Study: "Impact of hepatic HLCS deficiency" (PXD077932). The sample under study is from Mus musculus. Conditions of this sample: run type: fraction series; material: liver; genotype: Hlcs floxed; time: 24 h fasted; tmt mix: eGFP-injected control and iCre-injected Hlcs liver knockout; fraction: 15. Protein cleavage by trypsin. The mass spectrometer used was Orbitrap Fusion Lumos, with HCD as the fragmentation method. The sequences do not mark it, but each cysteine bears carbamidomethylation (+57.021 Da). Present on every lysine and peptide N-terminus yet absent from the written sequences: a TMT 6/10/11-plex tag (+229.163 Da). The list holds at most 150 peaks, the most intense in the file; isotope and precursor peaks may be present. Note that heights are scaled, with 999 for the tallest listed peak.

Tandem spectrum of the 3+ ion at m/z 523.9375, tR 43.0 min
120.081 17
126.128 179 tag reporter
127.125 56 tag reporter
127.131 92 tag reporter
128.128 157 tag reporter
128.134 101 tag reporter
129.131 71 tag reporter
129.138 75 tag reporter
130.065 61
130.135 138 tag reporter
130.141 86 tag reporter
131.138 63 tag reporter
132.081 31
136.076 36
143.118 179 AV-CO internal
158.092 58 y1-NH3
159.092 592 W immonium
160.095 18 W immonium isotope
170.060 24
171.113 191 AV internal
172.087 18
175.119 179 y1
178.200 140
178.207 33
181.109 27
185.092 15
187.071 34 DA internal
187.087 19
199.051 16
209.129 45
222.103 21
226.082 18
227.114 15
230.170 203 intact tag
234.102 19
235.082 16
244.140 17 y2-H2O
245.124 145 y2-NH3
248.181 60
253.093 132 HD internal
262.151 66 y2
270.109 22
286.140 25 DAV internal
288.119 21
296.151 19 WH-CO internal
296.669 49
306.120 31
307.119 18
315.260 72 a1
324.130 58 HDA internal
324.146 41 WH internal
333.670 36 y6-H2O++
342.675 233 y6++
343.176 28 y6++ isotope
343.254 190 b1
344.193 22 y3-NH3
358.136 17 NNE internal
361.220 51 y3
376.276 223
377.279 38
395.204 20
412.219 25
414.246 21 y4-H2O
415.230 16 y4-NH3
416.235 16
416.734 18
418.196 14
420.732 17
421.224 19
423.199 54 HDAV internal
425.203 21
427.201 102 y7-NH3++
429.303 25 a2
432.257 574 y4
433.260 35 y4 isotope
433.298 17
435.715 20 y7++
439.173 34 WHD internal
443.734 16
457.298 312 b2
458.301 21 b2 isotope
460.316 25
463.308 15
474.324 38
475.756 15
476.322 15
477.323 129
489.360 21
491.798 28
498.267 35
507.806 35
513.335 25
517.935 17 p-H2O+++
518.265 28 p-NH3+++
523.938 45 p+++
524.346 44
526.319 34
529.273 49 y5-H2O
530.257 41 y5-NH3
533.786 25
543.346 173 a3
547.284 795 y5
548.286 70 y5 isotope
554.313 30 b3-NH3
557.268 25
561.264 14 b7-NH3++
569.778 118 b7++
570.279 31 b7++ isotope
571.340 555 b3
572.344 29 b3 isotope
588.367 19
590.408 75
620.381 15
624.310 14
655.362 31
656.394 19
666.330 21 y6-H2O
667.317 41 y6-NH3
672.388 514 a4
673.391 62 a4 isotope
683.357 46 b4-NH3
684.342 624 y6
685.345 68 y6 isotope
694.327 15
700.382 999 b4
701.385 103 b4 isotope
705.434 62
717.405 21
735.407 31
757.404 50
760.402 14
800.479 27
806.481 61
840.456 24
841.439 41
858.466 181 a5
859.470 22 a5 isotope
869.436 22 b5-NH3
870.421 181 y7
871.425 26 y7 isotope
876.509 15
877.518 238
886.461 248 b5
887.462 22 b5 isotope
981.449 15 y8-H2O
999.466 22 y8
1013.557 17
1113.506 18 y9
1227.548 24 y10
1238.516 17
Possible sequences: {"INNEWHDAVSR": 0.99}
Modified residues: only the fixed ones; Calculated monoisotopic mass: 1568.7898 Da; Precursor mass error: +0.5 ppm; Bond coverage: 10 of 10; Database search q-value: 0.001; Protein match: Aldehyde dehydrogenase, mitochondrial (Aldh2, P47738); Organism: Mus musculus; Neutral mass: 1568.791 Da; Specificity: one end was not made by the enzyme; Residues the ladder does not order: none